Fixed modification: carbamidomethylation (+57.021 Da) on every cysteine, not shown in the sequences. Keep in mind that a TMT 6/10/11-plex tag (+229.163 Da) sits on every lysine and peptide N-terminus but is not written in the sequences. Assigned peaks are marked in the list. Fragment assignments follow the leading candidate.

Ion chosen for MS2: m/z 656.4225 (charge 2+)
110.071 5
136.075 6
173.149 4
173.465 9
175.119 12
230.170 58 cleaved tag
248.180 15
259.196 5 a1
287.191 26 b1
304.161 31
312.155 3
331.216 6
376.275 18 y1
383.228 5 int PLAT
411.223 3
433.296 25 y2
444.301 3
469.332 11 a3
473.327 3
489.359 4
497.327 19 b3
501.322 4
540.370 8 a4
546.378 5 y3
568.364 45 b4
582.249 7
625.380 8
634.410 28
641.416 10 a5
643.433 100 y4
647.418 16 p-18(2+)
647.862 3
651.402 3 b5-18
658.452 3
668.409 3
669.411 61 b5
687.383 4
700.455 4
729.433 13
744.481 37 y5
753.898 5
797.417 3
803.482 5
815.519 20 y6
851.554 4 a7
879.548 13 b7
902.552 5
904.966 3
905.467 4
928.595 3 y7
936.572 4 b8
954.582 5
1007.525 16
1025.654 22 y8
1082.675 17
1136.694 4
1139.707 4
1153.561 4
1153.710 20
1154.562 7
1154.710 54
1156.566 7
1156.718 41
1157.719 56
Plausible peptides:
1. GPLATPIGK (99%)
Elemental formula: C55[13C]8H108N12[15N]2O15 | Monoisotopic mass: 1310.8328 Da | Mass error: -1.8 ppm | Matched intensity: 54% | Protein match: Isocitrate dehydrogenase [NAD] subunit 2, mitochondrial (CTHT_0033640, G0S5U4) | Location: 116-124 | Protein's organism: Chaetomium thermophilum | Precursor neutral mass: 1310.830 Da | Order taken from the database: none
Looks chimeric with: TLGLDYDER/2 at m/z 655.84, with y1 175.12 | y2 304.16 | b2 444.30 | b3 501.32 | y4 582.25 | b5 729.43 | b7 1007.53

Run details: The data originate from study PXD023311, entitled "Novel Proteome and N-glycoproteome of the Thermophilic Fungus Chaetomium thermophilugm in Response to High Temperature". In terms of species, the sample is from Thermochaetoides thermophila. The sample: strain: CGMCC 3.17990; material: mycelium; medium: CCM medium; time: 3 days growth; temperature: 30, 50 and 55 °C mixed in one TMT set; fraction: 5. Enzymatic digestion was performed using trypsin. Data were collected with HCD fragmentation on Q Exactive Plus.